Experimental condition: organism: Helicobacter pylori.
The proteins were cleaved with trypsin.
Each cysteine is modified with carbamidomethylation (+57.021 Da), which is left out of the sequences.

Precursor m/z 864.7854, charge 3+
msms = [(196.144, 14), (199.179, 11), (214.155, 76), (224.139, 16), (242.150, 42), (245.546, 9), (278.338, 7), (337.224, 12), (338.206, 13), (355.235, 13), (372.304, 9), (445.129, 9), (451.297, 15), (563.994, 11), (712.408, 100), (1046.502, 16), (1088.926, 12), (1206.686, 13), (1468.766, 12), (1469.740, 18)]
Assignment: QIIIMMASHVNEDGVNKPIQAGAR
Assignment confidence: 60%
Measured neutral mass: 2591.334 Da
Identified fragments: 712.408: y7, 1468.766: y14, 242.150: b2, 355.235: b3, 224.139: b2-18, 337.224: b3-18, 338.206: b3-17, 451.297: b4-17, 214.155: a2